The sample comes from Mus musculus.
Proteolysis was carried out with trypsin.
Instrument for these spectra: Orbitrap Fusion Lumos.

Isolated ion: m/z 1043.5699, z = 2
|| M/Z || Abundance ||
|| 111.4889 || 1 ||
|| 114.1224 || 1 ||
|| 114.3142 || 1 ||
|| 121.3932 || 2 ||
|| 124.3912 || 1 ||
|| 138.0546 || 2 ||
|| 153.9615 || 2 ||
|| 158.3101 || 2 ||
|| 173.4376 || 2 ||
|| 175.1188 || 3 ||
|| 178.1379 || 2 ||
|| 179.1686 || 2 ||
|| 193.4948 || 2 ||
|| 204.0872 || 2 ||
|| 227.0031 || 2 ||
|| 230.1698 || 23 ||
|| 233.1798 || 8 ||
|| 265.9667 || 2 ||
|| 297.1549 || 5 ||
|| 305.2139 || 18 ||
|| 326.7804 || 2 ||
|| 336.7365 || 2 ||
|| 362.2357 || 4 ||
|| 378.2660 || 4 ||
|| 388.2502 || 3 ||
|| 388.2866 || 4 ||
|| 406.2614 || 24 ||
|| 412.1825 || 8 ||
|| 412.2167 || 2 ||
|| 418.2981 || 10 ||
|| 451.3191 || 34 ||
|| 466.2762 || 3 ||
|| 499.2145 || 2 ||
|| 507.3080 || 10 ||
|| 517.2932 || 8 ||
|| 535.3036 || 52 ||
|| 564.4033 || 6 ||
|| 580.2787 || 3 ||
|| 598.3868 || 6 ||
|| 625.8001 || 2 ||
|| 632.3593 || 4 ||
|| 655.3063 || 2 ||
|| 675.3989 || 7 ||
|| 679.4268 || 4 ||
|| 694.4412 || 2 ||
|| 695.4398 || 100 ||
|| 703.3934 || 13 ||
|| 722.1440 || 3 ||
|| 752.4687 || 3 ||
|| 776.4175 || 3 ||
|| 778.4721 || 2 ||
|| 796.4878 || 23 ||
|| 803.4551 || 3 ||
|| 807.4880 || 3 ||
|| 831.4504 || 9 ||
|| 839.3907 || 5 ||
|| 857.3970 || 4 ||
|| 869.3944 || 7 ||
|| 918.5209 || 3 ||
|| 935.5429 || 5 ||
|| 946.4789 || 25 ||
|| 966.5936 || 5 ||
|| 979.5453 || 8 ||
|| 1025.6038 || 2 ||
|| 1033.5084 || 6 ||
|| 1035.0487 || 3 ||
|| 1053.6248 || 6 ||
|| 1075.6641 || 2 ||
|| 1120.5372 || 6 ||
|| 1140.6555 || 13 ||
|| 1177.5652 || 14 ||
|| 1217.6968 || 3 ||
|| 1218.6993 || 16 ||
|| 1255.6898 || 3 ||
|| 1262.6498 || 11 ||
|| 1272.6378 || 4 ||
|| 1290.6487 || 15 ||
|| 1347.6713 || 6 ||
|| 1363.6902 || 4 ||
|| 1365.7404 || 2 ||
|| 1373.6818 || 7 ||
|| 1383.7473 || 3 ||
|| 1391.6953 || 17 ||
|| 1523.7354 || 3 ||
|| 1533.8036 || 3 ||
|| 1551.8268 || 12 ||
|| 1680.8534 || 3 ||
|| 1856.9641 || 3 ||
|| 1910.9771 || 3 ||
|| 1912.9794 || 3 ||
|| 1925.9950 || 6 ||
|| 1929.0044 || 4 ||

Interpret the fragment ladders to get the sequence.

Precursor neutral mass is 2085.125 Da (m/z 1043.5699, charge state 2+).

y series, reading in from the C-terminus, initial value water plus a proton (19.018):
y1 451.3191: +432.3013 = K(+304.21)
y2 598.3868: +147.0677 = F
y3 695.4398: +97.0530 = P
y4 796.4878: +101.0480 = T
y6 966.5936: +170.1058 = a gap, perhaps A + V, or G + L/I
y7 1053.6248: +87.0312 = S
y8 1140.6555: +87.0307 = S
y9 1255.6898: +115.0343 = D
y10 1383.7473: +128.0575 = Q
y12 1551.8268: +168.0795 = a gap, perhaps A + P
From the last y ion to the intact peptide (MH+): 534.31 = a gap, perhaps E + T, or M + V, after taking off the terminal +304.21

b series (read from the N-terminus; start 1.007, a proton):
b1 406.2614: +405.2541 = T with the terminal +304.21
b2 535.3036: +129.0422 = E
b3 632.3593: +97.0557 = P
b4 703.3934: +71.0341 = A
b5 831.4504: +128.0570 = Q
b6 946.4789: +115.0285 = D
b7 1033.5084: +87.0295 = S
b8 1120.5372: +87.0288 = S
b9 1177.5652: +57.0280 = G
b10 1290.6487: +113.0835 = L/I
b11 1391.6953: +101.0466 = T
From the last b ion to the whole peptide (MH+ - H2O): 676.43 = residues left unassigned

The matched peptide is [TMTpro]-TEPAQDSSGLTPFK[TMTpro], calculated mass 2085.124 Da. The masses do not tell L from I, so that choice is not read from the ladders.

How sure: 99%
Annotation: int PAQ (297.1549), tag ion (305.2139), a1 (378.2660), b1 (406.2614), int PAQD (412.1825), y1 (451.3191), int PAQDS (499.2145), a2 (507.3080), b2-H2O (517.2932), b2 (535.3036), y2 (598.3868), b3 (632.3593), a4 (675.3989), y3 (695.4398), b4 (703.3934), y12^2 (776.4175), y4-H2O (778.4721), y4 (796.4878), a5 (803.4551), b5 (831.4504), b6 (946.4789), y6 (966.5936), b7 (1033.5084), prec-NH3^2 (1035.0487), y7 (1053.6248), b8 (1120.5372), y8 (1140.6555), b9 (1177.5652), y9 (1255.6898), a10 (1262.6498), b10-H2O (1272.6378), b10 (1290.6487), y10-H2O (1365.7404), b11-H2O (1373.6818), y10 (1383.7473), b11 (1391.6953), y12 (1551.8268)